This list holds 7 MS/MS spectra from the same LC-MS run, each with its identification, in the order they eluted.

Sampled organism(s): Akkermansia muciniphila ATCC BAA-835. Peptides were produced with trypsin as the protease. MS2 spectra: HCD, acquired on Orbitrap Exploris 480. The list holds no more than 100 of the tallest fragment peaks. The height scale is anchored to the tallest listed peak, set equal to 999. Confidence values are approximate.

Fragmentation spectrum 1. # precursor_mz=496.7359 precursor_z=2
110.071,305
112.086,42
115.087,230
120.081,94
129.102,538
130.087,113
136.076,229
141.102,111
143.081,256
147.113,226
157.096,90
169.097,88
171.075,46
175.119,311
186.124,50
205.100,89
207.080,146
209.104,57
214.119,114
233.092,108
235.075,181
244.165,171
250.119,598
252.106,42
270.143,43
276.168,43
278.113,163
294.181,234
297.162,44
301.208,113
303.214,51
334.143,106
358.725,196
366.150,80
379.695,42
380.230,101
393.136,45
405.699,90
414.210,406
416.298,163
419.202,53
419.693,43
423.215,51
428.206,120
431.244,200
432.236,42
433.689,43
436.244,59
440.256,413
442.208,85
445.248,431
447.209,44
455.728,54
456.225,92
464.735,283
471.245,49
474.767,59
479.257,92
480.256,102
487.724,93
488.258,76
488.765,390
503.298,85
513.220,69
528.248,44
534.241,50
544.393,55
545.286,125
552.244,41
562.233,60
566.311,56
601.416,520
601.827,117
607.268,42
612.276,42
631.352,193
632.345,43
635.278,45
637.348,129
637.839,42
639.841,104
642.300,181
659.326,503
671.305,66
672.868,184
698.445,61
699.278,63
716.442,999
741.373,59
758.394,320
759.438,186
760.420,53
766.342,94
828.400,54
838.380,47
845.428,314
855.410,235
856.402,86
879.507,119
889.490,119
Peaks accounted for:
y1 +K 147.113
y2 +F 294.181
y3 +H 431.244
y4 +N 545.286
y5 +N 659.326
y6 +V 758.394
y7 +S 845.428
y7++ 423.215
b2 +M[+15.9949]S 235.075
b3 +V 334.143
b5 +NN 562.233
y1-H2O 129.102
y1-NH3 130.087
y2-H2O 276.168
y3-NH3 414.210
y5-NH3 642.300
y6-NH3 741.373
y7-NH3 828.400
b2-CH4SO 171.075
b3-CH4SO 270.143
a2 207.080
precursor-CH4SO++ 464.735
precursor-H2O++ 487.724
internal NNH 366.150
internal NNHF 513.220
immonium H 110.071
immonium F 120.081
Top candidate: M[+15.9949]SVNNHFK
P(correct): 0.99
Mods: oxidation on M1 | Organism: Akkermansia muciniphila

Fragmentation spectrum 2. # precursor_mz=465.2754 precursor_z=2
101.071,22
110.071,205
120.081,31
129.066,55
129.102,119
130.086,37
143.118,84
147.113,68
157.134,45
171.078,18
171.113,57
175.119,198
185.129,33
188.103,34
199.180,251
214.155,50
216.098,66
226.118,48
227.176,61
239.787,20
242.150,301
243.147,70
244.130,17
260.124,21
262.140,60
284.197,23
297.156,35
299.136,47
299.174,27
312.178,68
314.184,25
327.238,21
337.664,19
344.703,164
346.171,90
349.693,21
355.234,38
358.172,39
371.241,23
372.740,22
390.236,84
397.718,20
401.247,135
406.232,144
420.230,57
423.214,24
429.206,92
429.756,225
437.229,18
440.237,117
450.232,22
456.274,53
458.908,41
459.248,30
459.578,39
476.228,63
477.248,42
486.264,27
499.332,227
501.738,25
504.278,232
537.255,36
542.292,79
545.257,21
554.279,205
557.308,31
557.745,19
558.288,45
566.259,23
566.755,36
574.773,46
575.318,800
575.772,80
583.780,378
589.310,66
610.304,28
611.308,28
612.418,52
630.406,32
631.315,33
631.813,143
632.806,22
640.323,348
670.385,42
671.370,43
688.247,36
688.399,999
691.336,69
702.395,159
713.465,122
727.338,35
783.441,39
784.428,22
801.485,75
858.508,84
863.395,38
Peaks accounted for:
y1 +K 147.113
y2 +D 262.140
y3 +K 390.236
y4 +N 504.278
y5 +A 575.318
y6 +L 688.399
y6++ 344.703
y7 +I 801.485
y7++ 401.247
y8 +G 858.508
y8++ 429.756
b2 +AG 129.066
b3 +I 242.150
b4 +L 355.234
b8 783.441
y1-H2O 129.102
y1-NH3 130.086
y2-H2O 244.130
y4-H2O 486.264
y5-H2O 557.308
y5-NH3 558.288
y6-H2O 670.385
y6-NH3 671.370
a2 101.071
a3 214.155
a4 327.238
precursor-H2O++ 456.274
internal GI-CO 143.118
internal LA-CO 157.134
internal GI 171.113
internal LA 185.129
internal NK 243.147
internal GIL 284.197
internal LAN 299.174
internal ANK 314.184
internal NKD 358.172
internal ANKD 429.206
Top candidate: AGILANKDK
P(correct): 0.99
Mods: none | Organism: Akkermansia muciniphila
Looks chimeric with: LIFRGDHNQHR [z=3] - y1 175.119, b2 227.176, y2 312.178, y3 440.237, y4 554.279, y5 691.336, b6 702.395

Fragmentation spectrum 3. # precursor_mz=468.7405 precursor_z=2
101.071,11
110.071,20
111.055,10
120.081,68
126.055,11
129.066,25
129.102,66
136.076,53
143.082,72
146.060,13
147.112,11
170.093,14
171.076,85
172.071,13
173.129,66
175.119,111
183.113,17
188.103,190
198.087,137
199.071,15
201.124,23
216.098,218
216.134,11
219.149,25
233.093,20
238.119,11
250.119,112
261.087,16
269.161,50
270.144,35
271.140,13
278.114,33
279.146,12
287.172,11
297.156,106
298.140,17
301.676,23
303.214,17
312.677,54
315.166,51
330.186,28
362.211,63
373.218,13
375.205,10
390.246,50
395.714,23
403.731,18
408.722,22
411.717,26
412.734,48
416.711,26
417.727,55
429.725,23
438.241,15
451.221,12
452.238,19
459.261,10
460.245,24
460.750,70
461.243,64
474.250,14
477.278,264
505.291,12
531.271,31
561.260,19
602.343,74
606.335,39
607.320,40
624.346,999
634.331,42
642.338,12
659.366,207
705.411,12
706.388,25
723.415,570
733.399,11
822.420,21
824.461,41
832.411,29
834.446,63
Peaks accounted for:
y1 +K 147.112
y2 +R 303.214
y4 +MA 505.291
y5 +P 602.343
y5++ 301.676
y6 +G 659.366
y6++ 330.186
y7 +Y 822.420
y7++ 411.717
b2 +NY 278.114
y1-H2O 129.102
y6-NH3 642.338
b2-NH3 261.087
a2 250.119
immonium Y 136.076
Top candidate: NYGPMARK
P(correct): 0.90
Mods: none | Organism: Akkermansia muciniphila

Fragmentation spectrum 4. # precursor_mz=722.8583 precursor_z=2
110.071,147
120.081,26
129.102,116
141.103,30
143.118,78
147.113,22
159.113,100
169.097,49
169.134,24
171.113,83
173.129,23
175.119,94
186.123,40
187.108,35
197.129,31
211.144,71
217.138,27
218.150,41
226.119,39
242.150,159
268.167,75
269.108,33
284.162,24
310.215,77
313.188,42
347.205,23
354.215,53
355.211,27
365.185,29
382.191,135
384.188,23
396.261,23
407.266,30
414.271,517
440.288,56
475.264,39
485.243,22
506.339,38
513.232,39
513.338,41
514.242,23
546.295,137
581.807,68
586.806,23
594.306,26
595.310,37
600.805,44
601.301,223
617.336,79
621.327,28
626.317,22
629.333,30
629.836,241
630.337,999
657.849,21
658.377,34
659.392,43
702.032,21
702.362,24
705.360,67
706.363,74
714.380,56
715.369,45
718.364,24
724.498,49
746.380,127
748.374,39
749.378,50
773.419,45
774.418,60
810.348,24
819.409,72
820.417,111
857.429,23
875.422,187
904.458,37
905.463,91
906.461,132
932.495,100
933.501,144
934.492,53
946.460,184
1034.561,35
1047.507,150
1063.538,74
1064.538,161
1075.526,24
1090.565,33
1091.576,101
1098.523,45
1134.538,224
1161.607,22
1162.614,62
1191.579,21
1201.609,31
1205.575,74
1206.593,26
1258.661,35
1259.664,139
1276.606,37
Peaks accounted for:
y1 +R 175.119
y6 748.374
y7 +A 819.409
y8 +L 932.495
y9 +M 1063.538
y10++ +H 600.805
b3 +MLH 382.191
b4 +M 513.232
b5 +L 626.317
a2 217.138
immonium H 110.071
Top candidate: MLHMLASHYVSR
P(correct): 0.90
Mods: none | Organism: Akkermansia muciniphila

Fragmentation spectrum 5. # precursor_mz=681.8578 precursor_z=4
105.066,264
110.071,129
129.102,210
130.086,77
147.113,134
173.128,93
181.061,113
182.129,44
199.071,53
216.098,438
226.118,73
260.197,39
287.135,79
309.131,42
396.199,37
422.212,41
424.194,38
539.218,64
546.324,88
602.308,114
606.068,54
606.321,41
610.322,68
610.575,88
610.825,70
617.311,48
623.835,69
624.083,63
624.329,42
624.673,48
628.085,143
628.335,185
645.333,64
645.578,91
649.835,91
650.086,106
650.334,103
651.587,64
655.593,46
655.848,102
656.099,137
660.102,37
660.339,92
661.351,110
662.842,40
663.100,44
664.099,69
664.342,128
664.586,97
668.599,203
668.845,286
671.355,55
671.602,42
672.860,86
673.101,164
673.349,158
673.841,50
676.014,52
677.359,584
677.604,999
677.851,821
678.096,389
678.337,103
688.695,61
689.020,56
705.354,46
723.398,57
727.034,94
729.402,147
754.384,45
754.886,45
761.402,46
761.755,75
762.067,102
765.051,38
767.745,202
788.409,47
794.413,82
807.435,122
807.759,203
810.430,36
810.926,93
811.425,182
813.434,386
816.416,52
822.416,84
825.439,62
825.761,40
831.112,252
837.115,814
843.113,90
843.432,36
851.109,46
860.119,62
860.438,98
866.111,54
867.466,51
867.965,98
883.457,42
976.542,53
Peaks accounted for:
y1 +K 147.113
y2 +L 260.197
y5 +NAT 546.324
y6 +D 661.351
y10++ 602.308
y19+++ 729.402
y20+++ +D 767.745
y21+++ +H 813.434
y21++++ 610.322
y22+++ +A 837.115
y22++++ 628.085
y23++++ +Q 660.102
b2 +SQ 216.098
b3 +A 287.135
b4 +H 424.194
b5 +D 539.218
b14++ 761.402
b18+++ 688.695
b19+++ +D 727.034
b20+++ +N 765.051
b22+++ +AT 822.416
y1-H2O 129.102
y1-NH3 130.086
b2-NH3 199.071
a4 396.199
precursor-H2O++++ 677.359
precursor-NH3++++ 677.604
immonium H 110.071
y21++++ 13C 610.575
y21++++ 13C2 610.825
y22++++ 13C 628.335
precursor-NH3++++ 13C 677.851
precursor-NH3++++ 13C2 678.096
Top candidate: SQAHDSILRVLSVDRDRDDNATLK
P(correct): 0.90
Mods: none | Organism: Akkermansia muciniphila

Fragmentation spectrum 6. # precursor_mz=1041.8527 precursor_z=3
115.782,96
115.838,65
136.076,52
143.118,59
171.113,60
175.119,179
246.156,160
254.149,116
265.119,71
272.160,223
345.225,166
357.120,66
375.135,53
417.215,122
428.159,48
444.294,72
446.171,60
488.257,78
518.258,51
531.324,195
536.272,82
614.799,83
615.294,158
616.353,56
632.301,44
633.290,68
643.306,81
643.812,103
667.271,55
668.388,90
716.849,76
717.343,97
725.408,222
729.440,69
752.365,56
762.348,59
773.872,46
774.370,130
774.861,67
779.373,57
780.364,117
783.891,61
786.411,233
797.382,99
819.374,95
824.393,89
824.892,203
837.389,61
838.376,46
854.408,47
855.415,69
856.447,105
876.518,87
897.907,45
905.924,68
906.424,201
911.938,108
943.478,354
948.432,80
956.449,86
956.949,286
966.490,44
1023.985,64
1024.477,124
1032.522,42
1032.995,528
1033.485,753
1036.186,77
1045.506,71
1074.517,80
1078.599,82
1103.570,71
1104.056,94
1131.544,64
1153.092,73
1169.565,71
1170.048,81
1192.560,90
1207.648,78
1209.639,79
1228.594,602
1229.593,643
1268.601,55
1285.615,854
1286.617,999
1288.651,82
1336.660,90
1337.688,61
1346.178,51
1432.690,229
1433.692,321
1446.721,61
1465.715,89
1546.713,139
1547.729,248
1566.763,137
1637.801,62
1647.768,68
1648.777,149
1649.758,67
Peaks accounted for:
y1 +R 175.119
y7 786.411
y11 1192.560
y20++ 1103.570
y21++ +V 1153.092
y22++ +L 1209.639
y25++ +DSA 1346.178
b18++ 966.490
b22++ 1169.565
Top candidate: MTAEDSALVNEVKDKTAKFGSDPAVSQER
P(correct): 0.90
Mods: none | Organism: Akkermansia muciniphila
Looks chimeric with: GITYTNFGPGMSMGHSVVAR [z=2] - b2 171.113, y2 246.156, b3 272.160, y3 345.225, y4 444.294, y5 531.324, b5 536.272, y6 668.388, y7 725.408, b7 797.382, b8 854.408, y8 856.447, y9 943.478, y10 1074.517, y11 1131.544, y12 1228.594, y13 1285.615, y14 1432.690, y16 1647.768

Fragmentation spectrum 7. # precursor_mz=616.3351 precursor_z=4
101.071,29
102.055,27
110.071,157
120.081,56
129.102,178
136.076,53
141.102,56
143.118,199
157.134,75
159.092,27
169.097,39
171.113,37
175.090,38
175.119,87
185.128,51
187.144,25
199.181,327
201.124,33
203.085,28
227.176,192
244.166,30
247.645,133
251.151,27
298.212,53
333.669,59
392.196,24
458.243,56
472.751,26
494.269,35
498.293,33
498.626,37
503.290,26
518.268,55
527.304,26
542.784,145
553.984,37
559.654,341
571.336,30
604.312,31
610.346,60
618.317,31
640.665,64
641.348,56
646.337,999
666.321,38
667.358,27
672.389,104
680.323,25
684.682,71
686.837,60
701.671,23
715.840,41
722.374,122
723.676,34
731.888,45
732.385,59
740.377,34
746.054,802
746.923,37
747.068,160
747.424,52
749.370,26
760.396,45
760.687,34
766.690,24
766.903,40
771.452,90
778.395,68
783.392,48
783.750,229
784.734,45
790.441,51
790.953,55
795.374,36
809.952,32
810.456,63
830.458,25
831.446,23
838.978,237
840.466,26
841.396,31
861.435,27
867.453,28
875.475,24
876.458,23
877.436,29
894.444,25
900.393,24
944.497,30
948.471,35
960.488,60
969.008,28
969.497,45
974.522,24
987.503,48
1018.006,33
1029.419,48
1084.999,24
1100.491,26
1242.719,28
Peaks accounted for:
y1 +R 175.119
y3++ +YR 247.645
y5++ +GD 333.669
y6 +E 795.374
y7 +V 894.444
y17++ 969.008
y17+++ 646.337
y18+++ +D 684.682
y19+++ +I 722.374
y20+++ +A 746.054
y21+++ +L 783.750
b2 +IL 227.176
b3 +A 298.212
y17-NH3++ 960.488
y18-NH3++ 1018.006
a2 199.181
internal PA-CO 141.102
internal AV-CO 143.118
internal LA-CO 157.134
internal PA 169.097
internal AV 171.113
internal LA 185.128
immonium E 102.055
immonium Y 136.076
Top candidate: ILAIDPAIRNTGYAVVEGDYRR
P(correct): 0.90
Mods: none | Organism: Akkermansia muciniphila